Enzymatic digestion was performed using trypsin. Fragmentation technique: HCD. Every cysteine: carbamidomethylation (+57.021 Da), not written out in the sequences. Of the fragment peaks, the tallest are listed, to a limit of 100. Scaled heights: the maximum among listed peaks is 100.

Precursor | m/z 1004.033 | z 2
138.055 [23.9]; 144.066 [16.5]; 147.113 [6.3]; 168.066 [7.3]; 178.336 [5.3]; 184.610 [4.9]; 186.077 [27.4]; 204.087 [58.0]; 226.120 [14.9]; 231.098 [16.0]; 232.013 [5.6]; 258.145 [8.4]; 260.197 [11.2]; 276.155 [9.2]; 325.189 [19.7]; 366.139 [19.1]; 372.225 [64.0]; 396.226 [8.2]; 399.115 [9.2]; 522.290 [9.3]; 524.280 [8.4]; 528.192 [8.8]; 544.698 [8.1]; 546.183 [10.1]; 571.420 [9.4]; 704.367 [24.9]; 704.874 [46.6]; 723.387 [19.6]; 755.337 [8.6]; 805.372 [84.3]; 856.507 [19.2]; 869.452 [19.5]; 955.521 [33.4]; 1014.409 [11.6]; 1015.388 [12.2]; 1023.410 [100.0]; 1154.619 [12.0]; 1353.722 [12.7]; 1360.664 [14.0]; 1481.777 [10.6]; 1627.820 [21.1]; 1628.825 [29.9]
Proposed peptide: TEVPVQAQAQPAQSTVPQK, probable
Mods: none
Formula: C86H143N25O30
Calculated mass: 2006.0433 Da
Bonds covered: 7 of 18
Residues the ladder does not order: T1-E2, V3-V5, A7-Q8, A9-Q10, P11-V16, P17-Q18
Labelled peaks: {"147.11": "y1", "231.10": "b2", "258.15": "y2-NH3", "372.23": "y3", "955.52": "y9", "1154.62": "y11", "1353.72": "y13", "1481.78": "y14"}